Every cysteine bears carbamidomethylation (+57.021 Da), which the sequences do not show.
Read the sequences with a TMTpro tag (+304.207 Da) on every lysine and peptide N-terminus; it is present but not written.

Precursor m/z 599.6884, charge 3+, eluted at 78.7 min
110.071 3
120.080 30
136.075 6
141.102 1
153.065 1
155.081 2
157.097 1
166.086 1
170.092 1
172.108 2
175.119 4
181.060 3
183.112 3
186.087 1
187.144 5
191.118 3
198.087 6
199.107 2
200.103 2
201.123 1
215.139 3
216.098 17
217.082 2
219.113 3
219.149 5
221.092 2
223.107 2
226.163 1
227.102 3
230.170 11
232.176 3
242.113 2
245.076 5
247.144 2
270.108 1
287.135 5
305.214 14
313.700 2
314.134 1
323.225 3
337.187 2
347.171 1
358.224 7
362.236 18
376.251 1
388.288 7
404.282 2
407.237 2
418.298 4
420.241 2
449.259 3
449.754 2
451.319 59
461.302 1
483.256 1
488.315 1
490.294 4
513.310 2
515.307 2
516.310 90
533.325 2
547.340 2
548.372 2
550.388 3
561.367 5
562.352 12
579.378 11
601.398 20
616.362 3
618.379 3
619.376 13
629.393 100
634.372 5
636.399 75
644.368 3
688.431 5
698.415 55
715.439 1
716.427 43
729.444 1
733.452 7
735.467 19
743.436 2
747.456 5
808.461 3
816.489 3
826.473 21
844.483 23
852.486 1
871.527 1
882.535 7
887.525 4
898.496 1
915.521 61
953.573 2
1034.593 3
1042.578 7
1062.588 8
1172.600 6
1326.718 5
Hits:
- GPGLSQAFVGQK | high
Modifications: only the fixed ones
Chemical formula: C69[13C]14H135N17[15N]4O22
Monoisotopic mass: 1796.0442 Da
Precursor error: -0.4 ppm
Explained intensity: 82%
Cleavages seen: 10 of 11
Observed mass: 1796.043 Da
Fragment annotation: 629.393 -> b4, 516.310 -> b3, 636.399 -> y3, 915.521 -> b7, 451.319 -> y1, 698.415 -> b5-H2O, 716.427 -> b5, 120.080 -> imm. F, 844.483 -> b6, 826.473 -> b6-H2O, 601.398 -> a4, 735.467 -> y4, 362.236 -> b1, 216.098 -> internal SQ, 305.214 -> intact tag, 619.376 -> y3-NH3, 562.352 -> y2-NH3, 579.378 -> y2, 1062.588 -> b8, 882.535 -> y5, 198.087 -> internal SQ-H2O, 219.149 -> internal FV-CO, 688.431 -> a5, 561.367 -> y2-H2O, 287.135 -> internal SQA, 887.525 -> a7, 1034.593 -> a8, 816.489 -> a6, 191.118 -> internal AF-CO, 183.112 -> internal LS-H2O, 219.113 -> internal AF, 200.103 -> internal QA, 247.144 -> internal FV, 953.573 -> y6, 172.108 -> internal QA-CO, 155.081 -> internal PG, 186.087 -> internal GQ, 488.315 -> a3, 898.496 -> b7-NH3, 347.171 -> internal QAF, 483.256 -> internal PGLSQ, 157.097 -> internal VG, 226.163 -> y1++, 201.123 -> internal LS

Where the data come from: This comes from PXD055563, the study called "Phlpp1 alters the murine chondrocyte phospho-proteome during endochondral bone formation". This one is from Mus musculus. Experimental condition: material: chondrocytes; extract: total protein (unenriched); fraction: 03. The peptides result from digestion with trypsin. Acquisition was done on Orbitrap Fusion Lumos.